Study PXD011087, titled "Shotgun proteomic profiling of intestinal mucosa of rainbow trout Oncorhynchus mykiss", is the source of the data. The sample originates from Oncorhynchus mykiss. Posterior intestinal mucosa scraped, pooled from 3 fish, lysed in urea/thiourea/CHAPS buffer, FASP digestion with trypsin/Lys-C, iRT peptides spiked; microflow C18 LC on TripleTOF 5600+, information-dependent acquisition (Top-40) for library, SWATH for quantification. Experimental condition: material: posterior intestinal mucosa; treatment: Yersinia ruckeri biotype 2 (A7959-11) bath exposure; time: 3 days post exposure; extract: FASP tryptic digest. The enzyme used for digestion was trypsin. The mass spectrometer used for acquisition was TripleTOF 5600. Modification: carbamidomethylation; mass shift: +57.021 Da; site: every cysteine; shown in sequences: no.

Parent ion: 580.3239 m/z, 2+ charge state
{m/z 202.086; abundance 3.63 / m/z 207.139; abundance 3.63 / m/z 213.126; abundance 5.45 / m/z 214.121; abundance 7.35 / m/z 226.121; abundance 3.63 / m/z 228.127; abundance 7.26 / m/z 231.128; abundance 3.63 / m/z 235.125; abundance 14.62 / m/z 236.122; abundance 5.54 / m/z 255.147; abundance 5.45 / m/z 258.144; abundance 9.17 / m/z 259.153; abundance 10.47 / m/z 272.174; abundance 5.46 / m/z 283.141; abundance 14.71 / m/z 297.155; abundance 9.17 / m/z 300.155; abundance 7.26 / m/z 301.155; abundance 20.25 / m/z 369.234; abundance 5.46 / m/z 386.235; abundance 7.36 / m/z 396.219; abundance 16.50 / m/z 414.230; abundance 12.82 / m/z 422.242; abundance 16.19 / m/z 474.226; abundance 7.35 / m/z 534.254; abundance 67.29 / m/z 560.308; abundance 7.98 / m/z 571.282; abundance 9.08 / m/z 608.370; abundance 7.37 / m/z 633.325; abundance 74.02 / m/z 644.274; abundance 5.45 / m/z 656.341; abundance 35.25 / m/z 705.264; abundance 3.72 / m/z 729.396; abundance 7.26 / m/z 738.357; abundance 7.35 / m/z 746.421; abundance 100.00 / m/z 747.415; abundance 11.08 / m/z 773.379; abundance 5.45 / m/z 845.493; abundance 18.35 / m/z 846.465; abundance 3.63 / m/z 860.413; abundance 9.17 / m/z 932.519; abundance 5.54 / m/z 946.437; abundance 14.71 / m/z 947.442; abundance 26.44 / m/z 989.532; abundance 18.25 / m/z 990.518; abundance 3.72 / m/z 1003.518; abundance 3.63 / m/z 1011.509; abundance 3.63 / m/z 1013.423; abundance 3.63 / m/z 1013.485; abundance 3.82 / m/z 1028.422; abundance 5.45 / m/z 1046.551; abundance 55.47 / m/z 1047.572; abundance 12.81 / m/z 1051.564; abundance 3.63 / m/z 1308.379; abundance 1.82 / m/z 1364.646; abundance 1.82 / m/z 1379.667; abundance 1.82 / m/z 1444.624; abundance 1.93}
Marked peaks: {"y5": 534.254, "y6 +V": 633.325, "y7 +L": 746.421, "y8 +V": 845.493, "y9 +S": 932.519, "y10 +G": 989.532, "y11 +G": 1046.551, "b5": 414.230, "y7-NH3": 729.396, "b4-H2O": 297.155, "b5-H2O": 396.219, "b7-H2O": 608.370, "a5": 386.235, "VTG internal": 258.144}
Peptide matches:
1. IGGSVLVTGSNR, 99%
PTMs: none
Molecular formula: C48H86N16O17
Bond coverage: 7 of 11
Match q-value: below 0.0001
Organism: Oncorhynchus mykiss
Measured neutral mass: 1158.633 Da